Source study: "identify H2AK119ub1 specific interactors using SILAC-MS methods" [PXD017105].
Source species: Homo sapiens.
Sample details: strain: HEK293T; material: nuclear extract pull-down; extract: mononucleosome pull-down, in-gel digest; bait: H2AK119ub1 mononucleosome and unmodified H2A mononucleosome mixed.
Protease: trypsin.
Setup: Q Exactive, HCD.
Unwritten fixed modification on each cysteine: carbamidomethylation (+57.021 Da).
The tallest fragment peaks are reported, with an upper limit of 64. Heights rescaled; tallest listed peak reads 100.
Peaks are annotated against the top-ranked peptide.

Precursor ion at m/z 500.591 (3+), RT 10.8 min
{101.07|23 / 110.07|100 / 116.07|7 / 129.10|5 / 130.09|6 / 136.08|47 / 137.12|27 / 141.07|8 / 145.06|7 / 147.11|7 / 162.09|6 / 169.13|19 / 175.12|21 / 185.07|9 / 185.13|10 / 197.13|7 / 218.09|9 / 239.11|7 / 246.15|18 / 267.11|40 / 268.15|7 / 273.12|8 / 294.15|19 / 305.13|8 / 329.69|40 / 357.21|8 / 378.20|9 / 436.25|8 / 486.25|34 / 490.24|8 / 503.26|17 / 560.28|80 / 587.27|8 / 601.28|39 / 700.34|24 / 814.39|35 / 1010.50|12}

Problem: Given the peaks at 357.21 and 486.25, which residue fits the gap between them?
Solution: Observed 129.04, residue mass 129.04, matched to glutamate (E).

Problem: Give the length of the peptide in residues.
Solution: 13 residues in total.

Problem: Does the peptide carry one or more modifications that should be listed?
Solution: Yes. Present: a heavy SILAC label on K4 and a heavy SILAC label on R13.

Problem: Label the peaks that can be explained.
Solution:
185.13,y1
357.21,y3
486.25,y4
601.28,y5
700.34,y6
814.39,y7
1010.50,y9
267.11,b2
490.24,b4
294.15,b5 2+
239.11,a2
169.13,internal PV-CO
197.13,internal PV
110.07,H immonium

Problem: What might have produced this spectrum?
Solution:
* HESK[Label:13C(6)15N(2)]PVNVDEATR[Label:13C(6)15N(4)]	99%

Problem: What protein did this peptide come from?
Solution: Ribosomal biogenesis factor (RBIS, Q8N0T1), residues 83 to 95.

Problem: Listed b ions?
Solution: b2, b4 and b5.